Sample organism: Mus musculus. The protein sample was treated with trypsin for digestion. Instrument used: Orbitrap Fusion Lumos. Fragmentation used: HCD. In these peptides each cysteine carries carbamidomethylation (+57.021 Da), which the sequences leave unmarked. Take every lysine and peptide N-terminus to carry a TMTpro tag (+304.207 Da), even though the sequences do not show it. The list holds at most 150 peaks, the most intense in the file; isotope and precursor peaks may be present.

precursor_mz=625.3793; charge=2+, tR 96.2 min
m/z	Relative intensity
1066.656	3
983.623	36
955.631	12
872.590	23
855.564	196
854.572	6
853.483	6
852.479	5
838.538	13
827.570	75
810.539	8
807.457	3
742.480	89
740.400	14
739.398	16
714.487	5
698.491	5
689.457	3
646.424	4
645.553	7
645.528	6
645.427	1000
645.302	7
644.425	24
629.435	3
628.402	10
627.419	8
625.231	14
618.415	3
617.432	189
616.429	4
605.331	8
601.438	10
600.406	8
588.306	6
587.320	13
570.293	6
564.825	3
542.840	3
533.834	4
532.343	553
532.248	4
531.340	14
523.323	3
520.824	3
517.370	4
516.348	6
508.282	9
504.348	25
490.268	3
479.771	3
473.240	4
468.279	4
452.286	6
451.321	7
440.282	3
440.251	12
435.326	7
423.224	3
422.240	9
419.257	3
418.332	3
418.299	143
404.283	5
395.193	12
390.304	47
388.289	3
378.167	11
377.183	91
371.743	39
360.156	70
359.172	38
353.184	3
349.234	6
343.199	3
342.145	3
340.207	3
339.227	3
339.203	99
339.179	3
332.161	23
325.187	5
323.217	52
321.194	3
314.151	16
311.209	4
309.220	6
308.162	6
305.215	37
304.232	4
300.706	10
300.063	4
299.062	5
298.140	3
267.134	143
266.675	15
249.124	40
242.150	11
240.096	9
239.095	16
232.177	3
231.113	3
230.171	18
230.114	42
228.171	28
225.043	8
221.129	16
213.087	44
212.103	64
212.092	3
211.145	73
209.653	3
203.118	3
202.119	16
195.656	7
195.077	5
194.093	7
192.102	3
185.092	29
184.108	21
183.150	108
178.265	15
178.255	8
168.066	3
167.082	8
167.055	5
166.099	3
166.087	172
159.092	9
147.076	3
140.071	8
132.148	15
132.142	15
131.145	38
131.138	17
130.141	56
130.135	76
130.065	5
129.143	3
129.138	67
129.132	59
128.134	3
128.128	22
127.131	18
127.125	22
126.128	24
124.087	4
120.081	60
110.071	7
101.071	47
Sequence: INLPIQTF [very high]
Chemical formula: C53[13C]7H97N11[15N]2O15; Mass error: +3.0 ppm; Backbone bonds with an ion: 7 of 7; Termini: one end was not made by the enzyme; Residues the ladder does not order: none
Marked peaks: imm Q 101.07, imm F 120.08, tag reporter 126.13, tag reporter 127.13, tag reporter 127.13, tag reporter 128.13, tag reporter 128.13, tag reporter 129.13, tag reporter 129.14, tag reporter 129.14, tag reporter 130.14, tag reporter 130.14, tag reporter 131.14, tag reporter 131.15, tag reporter 132.14, tag reporter 132.15, y1 166.09, internal LP-28 183.15, internal QT-28 202.12, internal LP 211.15, internal QT-18 212.10, internal QT 230.11, internal IQ 242.15, y2-18 249.12, y2 267.13, tag ion 305.22, internal NLP 325.19, internal PIQ 339.20, internal PIQ iso1 340.21, internal IQT 343.20, y3-18 377.18, y3-17 378.17, a1 390.30, y3 395.19, b1 418.30, internal PIQT 440.25, internal LPIQ 452.29, y4-18 490.27, a2 504.35, y4 508.28, b2 532.34, y5-18 587.32, y5-17 588.31, y5 605.33, a3 617.43, b3-18 627.42, b3-17 628.40, b3 645.43, a4 714.49, b4 742.48, a5 827.57, b5-17 838.54, b5 855.56, a6 955.63, b6 983.62, b7-18 1066.66